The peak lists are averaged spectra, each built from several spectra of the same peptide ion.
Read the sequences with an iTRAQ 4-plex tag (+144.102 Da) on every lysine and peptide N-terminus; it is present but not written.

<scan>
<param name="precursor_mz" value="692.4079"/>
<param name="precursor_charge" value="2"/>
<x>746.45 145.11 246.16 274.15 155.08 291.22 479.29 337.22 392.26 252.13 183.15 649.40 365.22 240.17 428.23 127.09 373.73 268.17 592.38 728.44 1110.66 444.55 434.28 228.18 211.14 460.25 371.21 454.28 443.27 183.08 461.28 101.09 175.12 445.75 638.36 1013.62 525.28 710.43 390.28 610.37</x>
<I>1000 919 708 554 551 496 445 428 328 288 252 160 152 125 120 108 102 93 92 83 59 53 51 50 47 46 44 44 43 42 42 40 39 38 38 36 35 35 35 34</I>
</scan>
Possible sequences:
1. EPGPLPGISTK (0.99)
Modifications: only the fixed ones
Formula: C57[13C]6H106N14[15N]2O18
Share of listed intensity explained: 86%
Protein: Probable lactoylglutathione lyase, chloroplastic (At1g67280, Q8W593)
Protein positions: 315-325
Protein's organism: Arabidopsis thaliana
Annotation:
746.45: y(6)
145.11: cleaved tag
246.16: a(1)
274.15: b(1)
155.08: int PG
291.22: y(1)
479.29: y(3)
392.26: y(2)
252.13: int PGP
183.15: int PL-CO
649.40: y(5)
365.22: y(6)-NH3++
428.23: b(3)
127.09: int PG-CO
373.73: y(6)++
268.17: int GPL
592.38: y(4)
728.44: y(6)-H2O
1110.66: y(10)
211.14: int PL
371.21: b(2)
461.28: y(3)-H2O
638.36: b(5)
1013.62: y(9)
525.28: b(4)
610.37: a(5)

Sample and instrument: Organism of origin: Arabidopsis thaliana. Precursors were fragmented using HCD.